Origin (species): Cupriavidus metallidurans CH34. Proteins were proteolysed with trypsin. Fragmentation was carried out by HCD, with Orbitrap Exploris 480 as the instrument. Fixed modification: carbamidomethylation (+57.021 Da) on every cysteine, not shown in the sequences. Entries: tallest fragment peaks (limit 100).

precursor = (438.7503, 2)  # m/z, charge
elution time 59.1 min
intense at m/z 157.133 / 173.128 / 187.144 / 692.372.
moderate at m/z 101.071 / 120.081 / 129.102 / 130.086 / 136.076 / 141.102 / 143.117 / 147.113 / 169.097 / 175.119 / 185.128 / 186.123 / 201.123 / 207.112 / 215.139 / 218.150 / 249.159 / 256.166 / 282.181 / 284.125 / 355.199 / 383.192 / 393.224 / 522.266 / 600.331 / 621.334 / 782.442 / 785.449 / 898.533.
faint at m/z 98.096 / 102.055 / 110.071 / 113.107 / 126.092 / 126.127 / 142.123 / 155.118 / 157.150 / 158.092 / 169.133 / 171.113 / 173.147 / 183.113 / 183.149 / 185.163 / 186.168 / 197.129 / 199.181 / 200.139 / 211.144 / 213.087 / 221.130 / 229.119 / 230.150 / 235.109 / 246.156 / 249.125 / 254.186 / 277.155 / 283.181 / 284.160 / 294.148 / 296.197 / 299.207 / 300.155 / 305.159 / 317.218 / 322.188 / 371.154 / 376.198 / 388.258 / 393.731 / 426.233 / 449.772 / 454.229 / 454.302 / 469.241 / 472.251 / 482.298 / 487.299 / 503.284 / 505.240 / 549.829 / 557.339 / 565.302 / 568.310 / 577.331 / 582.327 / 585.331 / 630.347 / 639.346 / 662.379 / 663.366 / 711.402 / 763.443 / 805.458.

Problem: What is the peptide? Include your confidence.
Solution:
1. ALAVEAFR - 99%

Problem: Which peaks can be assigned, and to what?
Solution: 102.055 (imm(E)) | 120.081 (imm(F)) | 157.133 (a2) | 158.092 (y1-NH3) | 175.119 (y1) | 185.128 (b2) | 256.166 (b3) | 300.155 (int AVE) | 305.159 (y2-NH3) | 322.188 (y2) | 376.198 (y3-NH3) | 393.224 (y3) | 505.240 (y4-NH3) | 522.266 (y4) | 621.334 (y5) | 692.372 (y6) | 805.458 (y7)